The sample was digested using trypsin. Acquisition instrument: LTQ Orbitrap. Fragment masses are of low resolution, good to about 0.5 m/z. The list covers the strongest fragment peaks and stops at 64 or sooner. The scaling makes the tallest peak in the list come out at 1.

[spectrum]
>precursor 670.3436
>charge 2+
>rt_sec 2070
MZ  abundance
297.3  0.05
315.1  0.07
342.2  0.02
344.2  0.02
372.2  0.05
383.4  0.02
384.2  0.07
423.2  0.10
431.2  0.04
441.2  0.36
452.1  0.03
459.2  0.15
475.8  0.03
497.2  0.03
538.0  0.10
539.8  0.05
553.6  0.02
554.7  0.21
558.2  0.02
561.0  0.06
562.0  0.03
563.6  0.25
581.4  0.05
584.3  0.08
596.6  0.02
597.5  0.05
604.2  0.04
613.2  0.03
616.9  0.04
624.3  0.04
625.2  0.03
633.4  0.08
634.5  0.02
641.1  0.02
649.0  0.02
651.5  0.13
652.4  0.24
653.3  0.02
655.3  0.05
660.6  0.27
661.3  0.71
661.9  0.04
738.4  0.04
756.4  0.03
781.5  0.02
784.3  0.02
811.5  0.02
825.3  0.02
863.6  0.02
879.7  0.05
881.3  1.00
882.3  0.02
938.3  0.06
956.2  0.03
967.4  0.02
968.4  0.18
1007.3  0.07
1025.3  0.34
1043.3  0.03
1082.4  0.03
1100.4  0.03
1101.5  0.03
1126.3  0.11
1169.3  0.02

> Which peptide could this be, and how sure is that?
  GGVTGSPEASISGSK(+6), probability 0.99

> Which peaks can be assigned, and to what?
384.2 (y4), 497.2 (y5), 584.3 (y6), 655.3 (y7), 784.3 (y8), 881.3 (y9), 968.4 (y10), 1025.3 (y11), 1126.3 (y12), 563.6 (y12 2+), 315.1 (b4), 372.2 (b5), 459.2 (b6), 756.4 (b9), 1043.3 (b12), 1100.4 (b13), 554.7 (y12-H2O 2+), 738.4 (b9-H2O), 825.3 (b10-H2O), 938.3 (b11-H2O), 1082.4 (b13-H2O), 344.2 (a5), 431.2 (a6), 441.2 (y9 2+ or b6-H2O), 661.3 (precursor-H2O 2+), 882.3 (y9 isotope)

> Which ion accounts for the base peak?
What appears at m/z 881.3 is y9, namely the last 9 residues (PEASISGSK), charge 1+.

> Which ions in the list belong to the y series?
y4, y5, y6, y7, y8, y9, y10, y11 and y12.